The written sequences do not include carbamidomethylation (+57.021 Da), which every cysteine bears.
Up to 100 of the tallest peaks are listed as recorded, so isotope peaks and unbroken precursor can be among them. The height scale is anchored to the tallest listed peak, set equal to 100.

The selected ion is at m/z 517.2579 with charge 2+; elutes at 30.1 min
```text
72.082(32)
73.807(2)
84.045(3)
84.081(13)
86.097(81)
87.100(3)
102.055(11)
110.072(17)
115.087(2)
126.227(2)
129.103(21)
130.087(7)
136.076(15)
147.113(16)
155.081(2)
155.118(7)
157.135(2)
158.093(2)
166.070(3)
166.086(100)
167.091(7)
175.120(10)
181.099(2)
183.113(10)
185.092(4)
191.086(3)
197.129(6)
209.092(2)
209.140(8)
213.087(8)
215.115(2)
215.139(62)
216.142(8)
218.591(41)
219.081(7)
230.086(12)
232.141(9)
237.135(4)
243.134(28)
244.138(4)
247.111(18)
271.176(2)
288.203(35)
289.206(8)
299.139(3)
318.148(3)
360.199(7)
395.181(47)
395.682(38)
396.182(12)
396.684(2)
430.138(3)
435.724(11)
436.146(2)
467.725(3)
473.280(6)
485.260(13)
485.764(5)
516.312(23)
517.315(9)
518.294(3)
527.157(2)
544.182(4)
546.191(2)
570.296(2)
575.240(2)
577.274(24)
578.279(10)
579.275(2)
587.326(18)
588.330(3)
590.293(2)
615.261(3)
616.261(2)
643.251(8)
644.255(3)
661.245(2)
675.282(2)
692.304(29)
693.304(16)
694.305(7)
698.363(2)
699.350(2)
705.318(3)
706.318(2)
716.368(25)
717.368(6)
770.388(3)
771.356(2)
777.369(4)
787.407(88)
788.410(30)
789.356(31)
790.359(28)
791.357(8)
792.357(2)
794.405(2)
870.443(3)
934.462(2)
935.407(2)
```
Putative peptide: VM[Oxidation]AENLQGR
Conf.: confident
Close rivals: n/a
PTMs: oxidation on M2; Formula: C41H72N14O15S; Bonds covered: 8 of 8; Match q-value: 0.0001; Source protein: Bent, isoform F (bt, D1YSG0); Position in protein: 6035-6043; Measured neutral mass: 1032.501 Da
Peak annotations: 175.120: y1 | 232.141: y2 | 360.199: y3 | 473.280: y4 | 587.326: y5 | 716.368: y6 | 787.407: y7 | 467.725: y8^2 | 247.111: b2 | 318.148: b3 | 158.093: y1-NH3 | 215.115: y2-NH3 | 570.296: y5-NH3 | 698.363: y6-H2O | 870.443: y8-CH4SO | 435.724: y8-CH4SO^2 | 183.113: b2-CH4SO | 485.260: prec-CH4SO^2 | 72.082: imm. V | 84.045: imm. E-H2O | 86.097: imm. L/I | 102.055: imm. E | 87.100: imm. L/I M+1 | 485.764: prec-CH4SO^2 M+1 | 588.330: y5 M+1 | 717.368: y6 M+1 | 788.410: y7 M+1

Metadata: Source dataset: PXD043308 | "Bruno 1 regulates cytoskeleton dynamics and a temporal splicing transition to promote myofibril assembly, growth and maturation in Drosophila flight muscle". Sample origin: Drosophila melanogaster. Protein cleavage by trypsin. Spectra from Q Exactive HF, fragmentation method HCD.